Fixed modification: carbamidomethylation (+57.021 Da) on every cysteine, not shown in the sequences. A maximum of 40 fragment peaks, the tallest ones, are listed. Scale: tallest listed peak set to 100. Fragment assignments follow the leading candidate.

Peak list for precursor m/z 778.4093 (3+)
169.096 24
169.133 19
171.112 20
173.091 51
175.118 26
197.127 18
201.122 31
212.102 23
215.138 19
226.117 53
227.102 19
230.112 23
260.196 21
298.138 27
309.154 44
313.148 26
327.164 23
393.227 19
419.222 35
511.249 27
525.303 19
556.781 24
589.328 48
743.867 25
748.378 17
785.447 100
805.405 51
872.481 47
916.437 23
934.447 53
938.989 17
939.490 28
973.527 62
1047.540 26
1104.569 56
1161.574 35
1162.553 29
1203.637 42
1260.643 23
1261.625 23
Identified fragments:
y4 419.22
y6 +GL 589.33
y8 +PV 785.45
y8^2 393.23
y9 +S 872.48
y10 +T 973.53
y11 +M 1104.57
y12 +V 1203.64
b2 +TA 173.09
b4-H2O 313.15
int. ASA-H2O 212.10
int. ASA 230.11
int. PQT-H2O 309.15
int. PQT 327.16
int. PQTVV 525.30
Rank 1: TASASSSLPQTVVMTSPVGLSQGK
Probability: 90%
Mods: none | Error: +5.0 ppm | Cleavages seen: 8 of 23 | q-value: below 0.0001 | Species: Sparus aurata | Measured neutral mass: 2332.206 Da

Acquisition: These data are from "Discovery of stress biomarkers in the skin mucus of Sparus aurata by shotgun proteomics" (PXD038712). Sample species: Sparus aurata. The sample: material: skin mucus; treatment: hypoxia. Protease for the digest: trypsin. MS/MS acquired on Q Exactive.